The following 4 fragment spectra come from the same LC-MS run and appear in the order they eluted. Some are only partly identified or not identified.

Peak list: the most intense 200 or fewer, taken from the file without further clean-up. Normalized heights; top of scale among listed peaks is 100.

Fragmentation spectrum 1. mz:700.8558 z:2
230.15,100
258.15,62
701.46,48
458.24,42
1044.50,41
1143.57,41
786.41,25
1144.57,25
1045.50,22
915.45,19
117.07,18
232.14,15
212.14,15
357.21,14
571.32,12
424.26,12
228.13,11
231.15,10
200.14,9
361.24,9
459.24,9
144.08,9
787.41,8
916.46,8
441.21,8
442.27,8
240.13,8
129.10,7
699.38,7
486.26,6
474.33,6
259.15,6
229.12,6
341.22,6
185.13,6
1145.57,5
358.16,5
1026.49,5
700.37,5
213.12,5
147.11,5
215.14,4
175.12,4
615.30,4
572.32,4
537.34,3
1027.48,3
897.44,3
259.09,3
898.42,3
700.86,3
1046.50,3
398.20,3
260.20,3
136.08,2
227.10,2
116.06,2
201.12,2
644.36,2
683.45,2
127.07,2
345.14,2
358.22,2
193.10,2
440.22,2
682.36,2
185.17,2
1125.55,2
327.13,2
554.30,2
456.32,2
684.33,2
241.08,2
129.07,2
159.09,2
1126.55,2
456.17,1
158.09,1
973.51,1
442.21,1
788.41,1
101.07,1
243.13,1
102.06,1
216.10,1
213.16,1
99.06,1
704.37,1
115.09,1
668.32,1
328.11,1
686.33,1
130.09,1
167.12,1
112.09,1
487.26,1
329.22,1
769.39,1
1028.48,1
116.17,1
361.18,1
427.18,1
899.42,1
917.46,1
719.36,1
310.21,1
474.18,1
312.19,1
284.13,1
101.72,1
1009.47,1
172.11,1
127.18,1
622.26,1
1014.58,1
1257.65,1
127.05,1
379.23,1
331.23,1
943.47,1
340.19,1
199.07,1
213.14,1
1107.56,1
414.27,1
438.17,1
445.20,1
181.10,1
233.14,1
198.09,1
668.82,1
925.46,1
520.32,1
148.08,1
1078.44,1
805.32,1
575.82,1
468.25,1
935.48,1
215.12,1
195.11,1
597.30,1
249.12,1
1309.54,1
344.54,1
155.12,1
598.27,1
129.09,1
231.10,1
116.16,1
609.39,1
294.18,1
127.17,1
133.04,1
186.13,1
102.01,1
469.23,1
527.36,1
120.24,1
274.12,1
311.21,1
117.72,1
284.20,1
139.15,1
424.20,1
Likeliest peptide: [+57.0215]-SLVEESQLPEGR
Probability: 0.75
Not ruled out: something else [0.25]
Interpreted peaks: 230.15 a2, 258.15 b2, 458.24 y4, 1044.50 y9, 1143.57 y10, 786.41 y7, 1144.57 y10 13C, 1045.50 y9 13C, 915.45 y8, 117.07 a1, 232.14 y2, 357.21 b3, 571.32 y5, 231.15 a2 13C, 459.24 y4 13C, 787.41 y7 13C, 916.46 y8 13C, 441.21 y4-NH3, 240.13 b2-H2O, 486.26 b4, 259.15 b2 13C, 229.12 int VE, 1145.57 y10 13C2, 358.16 int VEE, 1026.49 y9-H2O, 175.12 y1, 615.30 b5, 572.32 y5 13C, 897.44 y8-H2O, 259.09 int EE, 898.42 y8-NH3, 1046.50 y9 13C2, 227.10 int PE, 201.12 int VE-CO, 345.14 int ESQ, 358.22 b3 13C, 440.22 y4-H2O, 682.36 y6-NH3, 185.17 int LV-CO, 1125.55 y10-H2O, 327.13 int ESQ-H2O, 554.30 y5-NH3, 241.08 int EE-H2O, 1126.55 y10-H2O 13C, 158.09 y1-NH3, 442.21 y4-NH3 13C, 788.41 y7 13C2, 101.07 immonium Q, 102.06 immonium E, 216.10 int SQ, 213.16 int LV, 112.09 immonium R-NH3, 487.26 b4 13C, 329.22 a3, 769.39 y7-NH3, 361.18 y3, 917.46 y8 13C2, 474.18 int EESQ, 284.13 int PEG, 943.47 b8, 340.19 int LPE, 445.20 int VEES, 233.14 y2 13C, 198.09 int SQ-H2O, 925.46 b8-H2O, 468.25 b4-H2O, 231.10 int EE-CO

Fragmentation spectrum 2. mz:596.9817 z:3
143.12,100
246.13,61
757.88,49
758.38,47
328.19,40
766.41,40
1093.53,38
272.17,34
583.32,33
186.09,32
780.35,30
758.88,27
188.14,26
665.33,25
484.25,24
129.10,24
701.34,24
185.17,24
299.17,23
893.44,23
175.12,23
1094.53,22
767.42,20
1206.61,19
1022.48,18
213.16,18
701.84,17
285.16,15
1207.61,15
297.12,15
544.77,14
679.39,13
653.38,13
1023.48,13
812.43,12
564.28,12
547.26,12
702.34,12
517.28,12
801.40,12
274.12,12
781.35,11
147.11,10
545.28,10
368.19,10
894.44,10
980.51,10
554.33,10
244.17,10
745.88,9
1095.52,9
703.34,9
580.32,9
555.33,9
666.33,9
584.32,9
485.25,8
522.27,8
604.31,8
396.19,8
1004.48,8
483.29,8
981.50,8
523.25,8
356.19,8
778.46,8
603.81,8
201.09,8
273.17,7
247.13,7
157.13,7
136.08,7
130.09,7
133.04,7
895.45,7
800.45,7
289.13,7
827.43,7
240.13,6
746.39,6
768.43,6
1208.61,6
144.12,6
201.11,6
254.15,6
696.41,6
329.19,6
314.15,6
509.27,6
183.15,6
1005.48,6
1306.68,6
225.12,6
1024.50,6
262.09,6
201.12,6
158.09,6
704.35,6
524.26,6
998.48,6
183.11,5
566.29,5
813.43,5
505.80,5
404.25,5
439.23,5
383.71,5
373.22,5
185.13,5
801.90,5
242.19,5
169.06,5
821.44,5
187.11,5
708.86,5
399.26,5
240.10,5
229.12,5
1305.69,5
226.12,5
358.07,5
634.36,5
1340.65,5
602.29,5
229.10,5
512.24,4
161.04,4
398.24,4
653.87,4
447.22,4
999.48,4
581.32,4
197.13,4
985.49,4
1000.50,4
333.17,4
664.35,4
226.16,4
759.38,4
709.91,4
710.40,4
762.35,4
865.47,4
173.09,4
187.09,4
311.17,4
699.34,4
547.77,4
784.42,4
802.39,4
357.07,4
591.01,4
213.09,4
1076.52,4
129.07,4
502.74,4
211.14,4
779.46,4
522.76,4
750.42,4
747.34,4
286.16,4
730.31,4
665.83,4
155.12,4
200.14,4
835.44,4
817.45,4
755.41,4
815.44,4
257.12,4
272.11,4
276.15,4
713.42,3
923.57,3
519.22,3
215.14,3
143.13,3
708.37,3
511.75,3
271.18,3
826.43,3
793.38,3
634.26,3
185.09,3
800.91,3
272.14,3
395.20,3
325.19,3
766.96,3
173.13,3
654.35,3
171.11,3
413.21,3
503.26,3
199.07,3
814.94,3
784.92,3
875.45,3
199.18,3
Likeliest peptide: [+57.0215]-LQGQVLAELDTC[+57.0215]KEK
Probability: 0.35
Not ruled out: something else [0.65]
Interpreted peaks: 143.12 a1, 1093.53 y9, 583.32 b5, 780.35 y6, 665.33 y5, 484.25 b4, 129.10 y1-H2O, 299.17 b2, 893.44 y7, 1094.53 y9 13C, 1206.61 y10, 1022.48 y8, 285.16 int GQV, 1207.61 y10 13C, 1023.48 y8 13C, 564.28 y4, 547.26 y9(2+), 801.40 y14-NH3(2+), 781.35 y6 13C, 147.11 y1, 894.44 y7 13C, 745.88 y13(2+), 1095.52 y9 13C2, 555.33 a5, 666.33 y5 13C, 584.32 b5 13C, 485.25 b4 13C, 604.31 y10(2+) 13C, 1004.48 y8-H2O, 356.19 b3, 603.81 y10(2+), 130.09 y1-NH3, 133.04 immonium C(cam), 895.45 y7 13C2, 1208.61 y10 13C2, 144.12 a1 13C, 696.41 b6, 314.15 int QGQ, 566.29 b5-NH3, 404.25 y3, 801.90 y14-NH3(2+) 13C, 708.86 y12-H2O(2+) 13C, 1305.69 y11, 398.24 int GQVL, 447.22 y7(2+), 333.17 y5(2+), 762.35 y6-H2O, 547.77 y9(2+) 13C, 502.74 y8-H2O(2+), 750.42 b7-NH3, 286.16 int GQV 13C, 276.15 y2, 519.22 int TC[+57.0215]KE, 708.37 y12-H2O(2+), 511.75 y8(2+), 271.18 a2, 800.91 y14-H2O(2+), 171.11 b1

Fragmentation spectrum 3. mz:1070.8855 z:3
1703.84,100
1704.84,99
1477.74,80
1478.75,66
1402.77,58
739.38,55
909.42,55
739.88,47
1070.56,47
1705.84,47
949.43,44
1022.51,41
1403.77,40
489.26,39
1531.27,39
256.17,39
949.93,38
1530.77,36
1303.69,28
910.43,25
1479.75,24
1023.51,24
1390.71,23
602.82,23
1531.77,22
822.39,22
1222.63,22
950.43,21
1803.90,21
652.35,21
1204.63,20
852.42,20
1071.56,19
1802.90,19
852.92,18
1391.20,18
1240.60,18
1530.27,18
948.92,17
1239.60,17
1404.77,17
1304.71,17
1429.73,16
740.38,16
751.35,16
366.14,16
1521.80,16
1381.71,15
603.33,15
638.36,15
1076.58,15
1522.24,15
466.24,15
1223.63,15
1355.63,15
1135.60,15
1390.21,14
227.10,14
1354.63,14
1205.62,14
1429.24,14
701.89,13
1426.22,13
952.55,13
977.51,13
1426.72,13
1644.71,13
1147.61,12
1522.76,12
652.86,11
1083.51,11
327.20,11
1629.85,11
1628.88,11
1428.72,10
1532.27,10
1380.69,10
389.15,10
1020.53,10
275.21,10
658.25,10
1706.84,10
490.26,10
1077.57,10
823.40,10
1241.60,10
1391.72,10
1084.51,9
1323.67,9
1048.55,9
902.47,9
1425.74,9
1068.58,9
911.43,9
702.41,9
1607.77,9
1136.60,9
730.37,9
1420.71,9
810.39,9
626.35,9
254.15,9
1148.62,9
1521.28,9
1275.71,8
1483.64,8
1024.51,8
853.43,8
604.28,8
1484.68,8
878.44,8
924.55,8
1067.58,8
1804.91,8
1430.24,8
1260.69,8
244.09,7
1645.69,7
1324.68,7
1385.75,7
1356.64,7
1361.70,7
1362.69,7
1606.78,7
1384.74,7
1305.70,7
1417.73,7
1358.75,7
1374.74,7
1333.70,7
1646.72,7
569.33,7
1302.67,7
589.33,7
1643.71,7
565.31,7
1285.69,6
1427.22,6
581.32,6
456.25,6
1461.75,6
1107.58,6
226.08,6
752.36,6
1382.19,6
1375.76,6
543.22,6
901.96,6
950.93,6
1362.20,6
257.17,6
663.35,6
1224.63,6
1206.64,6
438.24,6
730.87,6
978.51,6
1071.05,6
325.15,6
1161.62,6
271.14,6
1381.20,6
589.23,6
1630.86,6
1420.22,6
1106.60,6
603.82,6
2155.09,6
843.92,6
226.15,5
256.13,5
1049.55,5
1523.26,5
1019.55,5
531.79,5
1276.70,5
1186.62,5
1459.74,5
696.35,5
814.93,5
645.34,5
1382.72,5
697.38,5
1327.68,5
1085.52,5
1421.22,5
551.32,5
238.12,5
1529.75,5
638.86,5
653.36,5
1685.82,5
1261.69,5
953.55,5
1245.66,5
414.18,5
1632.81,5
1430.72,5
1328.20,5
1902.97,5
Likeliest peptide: AALAGGTTMIIDH[+57.0215]VVPEPGTSLLSAFDQWR
Probability: 0.60
Not ruled out: AALAGGTTM[+57.0215]IIDHVVPEPGTSLLSAFDQWR [0.10]; something else [0.30]
Localization is not certain.
Interpreted peaks for the first candidate: 1703.84 y15, 1704.84 y15 13C, 1477.74 y13, 1478.75 y13 13C, 739.38 y13(2+), 909.42 y7, 739.88 y13(2+) 13C, 1705.84 y15 13C2, 1022.51 y8, 489.26 y3, 256.17 b3, 910.43 y7 13C, 1479.75 y13 13C2, 1023.51 y8 13C, 822.39 y6, 1222.63 y10, 1803.90 y16 13C, 852.42 y15(2+), 1802.90 y16, 852.92 y15(2+) 13C, 740.38 y13(2+) 13C2, 751.35 y5, 1381.71 y12 13C, 1223.63 y10 13C, 1135.60 y9, 227.10 int PE, 327.20 b4, 1380.69 y12, 1706.84 y15 13C3, 490.26 y3 13C, 823.40 y6 13C, 1323.67 y11, 911.43 y7 13C2, 1607.77 y14 13C, 1136.60 y9 13C, 730.37 y13-H2O(2+), 1024.51 y8 13C2, 853.43 y15(2+) 13C2, 604.28 y4, 1804.91 y16 13C2, 244.09 int DQ, 1324.68 y11 13C, 1361.70 b27(2+), 1606.78 y14, 569.33 int PGTSLL, 456.25 int PGTSL, 752.36 y5 13C, 901.96 y16(2+), 1362.20 b27(2+) 13C, 257.17 b3 13C, 1224.63 y10 13C2, 730.87 y13-H2O(2+) 13C, 256.13 int PGT, 1459.74 y13-H2O, 1382.72 y12 13C2, 238.12 int PGT-H2O, 1685.82 y15-H2O

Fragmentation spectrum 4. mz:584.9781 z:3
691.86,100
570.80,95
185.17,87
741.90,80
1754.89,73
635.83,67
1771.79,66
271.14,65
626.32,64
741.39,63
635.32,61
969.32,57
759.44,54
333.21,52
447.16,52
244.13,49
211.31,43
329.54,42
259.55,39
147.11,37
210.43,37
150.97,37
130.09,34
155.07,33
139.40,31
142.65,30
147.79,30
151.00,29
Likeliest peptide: NGVVLESNDKYTVSVK via the M+1 peak
Probability: 0.90
Interpreted peaks: 691.86 y12(2+), 570.80 y10(2+), 741.90 y13(2+) 13C, 635.83 y11(2+) 13C, 271.14 b3, 626.32 y11-H2O(2+), 741.39 y13(2+), 635.32 y11(2+), 333.21 y3, 147.11 y1, 130.09 y1-NH3

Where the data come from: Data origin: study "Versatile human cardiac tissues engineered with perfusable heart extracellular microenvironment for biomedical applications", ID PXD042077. The sample was prepared from Sus scrofa domesticus. Decellularized porcine heart extracellular matrix (HEM) hydrogel, used as a scaffold for engineered human cardiac tissues, was profiled by bottom-up proteomics. The design tests reproducibility across production batches from one donor (A#1–A#3) and across different donor hearts (A, B, C). Experimental condition: material: decellularized heart extracellular matrix hydrogel. The proteins had been digested by trypsin. Data were collected with HCD fragmentation on Q Exactive HF.